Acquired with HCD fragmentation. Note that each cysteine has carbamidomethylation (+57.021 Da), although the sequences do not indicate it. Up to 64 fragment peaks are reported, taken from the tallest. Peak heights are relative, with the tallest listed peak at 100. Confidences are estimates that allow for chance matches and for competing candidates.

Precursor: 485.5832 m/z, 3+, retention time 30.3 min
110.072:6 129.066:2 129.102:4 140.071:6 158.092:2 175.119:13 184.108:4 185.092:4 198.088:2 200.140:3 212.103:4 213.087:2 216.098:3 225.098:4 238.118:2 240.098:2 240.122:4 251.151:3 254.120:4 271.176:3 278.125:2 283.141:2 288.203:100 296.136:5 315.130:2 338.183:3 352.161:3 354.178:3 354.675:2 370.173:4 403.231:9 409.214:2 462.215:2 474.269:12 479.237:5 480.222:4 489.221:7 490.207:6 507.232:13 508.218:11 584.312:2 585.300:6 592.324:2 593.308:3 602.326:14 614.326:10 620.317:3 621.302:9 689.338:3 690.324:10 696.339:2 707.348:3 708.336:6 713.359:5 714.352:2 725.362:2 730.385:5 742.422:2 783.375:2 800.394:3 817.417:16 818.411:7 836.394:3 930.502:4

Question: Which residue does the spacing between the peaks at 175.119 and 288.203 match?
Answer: The difference is 113.084, which corresponds to leucine or isoleucine (L/I), residue mass 113.084.

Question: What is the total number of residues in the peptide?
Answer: It contains 13 residues.

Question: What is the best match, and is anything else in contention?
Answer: QTASHLSQQADLR
Match confidence: very strong, 99%
Competing matches: none

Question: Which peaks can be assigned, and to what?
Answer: 110.072: H immonium | 158.092: y1-NH3 | 175.119: y1 | 198.088: int(SQ-H2O) | 212.103: b2-H2O | 213.087: b2-NH3 | 216.098: int(SQ) | 225.098: int(SH) | 251.151: int(HL) | 254.120: b5-H2O^2 | 271.176: y2-NH3 | 278.125: int(ASH-H2O) | 283.141: b3-H2O | 288.203: y2 | 296.136: int(ASH) | 315.130: int(QAD) | 338.183: int(SHL) | 354.178: b7-H2O^2 | 370.173: b4-H2O | 403.231: y3 | 409.214: y7^2 | 474.269: y4 | 507.232: b5-H2O | 508.218: b5-NH3 | 584.312: y5-H2O | 585.300: y5-NH3 | 602.326: y5 | 620.317: b6-H2O | 621.302: b6-NH3 | 707.348: b7-H2O | 708.336: b7-NH3 | 713.359: y6-NH3 | 725.362: b7 | 730.385: y6 | 800.394: y7-NH3 | 817.417: y7 | 836.394: b8-NH3 | 930.502: y8

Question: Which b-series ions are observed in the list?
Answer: b7.

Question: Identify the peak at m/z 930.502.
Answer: It is y8 at m/z 930.502: the last 8 residues (LSQQADLR), charge 1+.